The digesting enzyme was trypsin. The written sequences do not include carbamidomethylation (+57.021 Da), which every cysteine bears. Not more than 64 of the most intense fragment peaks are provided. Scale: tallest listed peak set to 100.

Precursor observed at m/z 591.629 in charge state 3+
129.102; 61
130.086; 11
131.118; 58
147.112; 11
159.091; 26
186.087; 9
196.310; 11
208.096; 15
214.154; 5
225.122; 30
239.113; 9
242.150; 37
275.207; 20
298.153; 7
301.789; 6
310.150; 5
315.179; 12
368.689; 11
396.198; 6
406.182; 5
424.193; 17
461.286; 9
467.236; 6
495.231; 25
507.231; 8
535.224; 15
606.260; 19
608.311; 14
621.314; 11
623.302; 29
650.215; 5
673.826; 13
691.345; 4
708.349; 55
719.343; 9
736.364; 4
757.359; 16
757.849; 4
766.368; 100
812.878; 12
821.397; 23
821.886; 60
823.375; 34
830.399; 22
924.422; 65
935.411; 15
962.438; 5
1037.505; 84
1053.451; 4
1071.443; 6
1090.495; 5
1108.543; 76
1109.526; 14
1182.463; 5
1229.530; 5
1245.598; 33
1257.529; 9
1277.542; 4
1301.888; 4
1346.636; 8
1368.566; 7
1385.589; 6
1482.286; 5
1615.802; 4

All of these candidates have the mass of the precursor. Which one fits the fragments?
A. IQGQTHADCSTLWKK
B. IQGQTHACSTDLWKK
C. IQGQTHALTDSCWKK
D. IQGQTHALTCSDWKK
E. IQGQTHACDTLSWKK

Select C (IQGQTHALTDSCWKK).

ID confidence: confident
Explained peaks: 147.112 y1, 275.207 y2, 461.286 y3, 621.314 y4, 708.349 y5, 823.375 y6, 924.422 y7, 1037.505 y8, 1108.543 y9, 1245.598 y10, 623.302 y10 2+, 1346.636 y11, 673.826 y11 2+, 766.368 y13 2+, 830.399 y14 2+, 242.150 b2, 736.364 b7, 368.689 b7 2+, 129.102 y1-H2O, 130.086 y1-NH3, 757.359 y13-H2O 2+, 757.849 y13-NH3 2+, 821.397 y14-H2O 2+, 821.886 y14-NH3 2+, 225.122 b2-NH3, 719.343 b7-NH3, 467.236 b9-NH3 2+, 214.154 a2, 186.087 internal QG, 239.113 internal TH, 310.150 internal THA, 315.179 internal WK, 424.193 internal GQTH, 159.091 imm(W)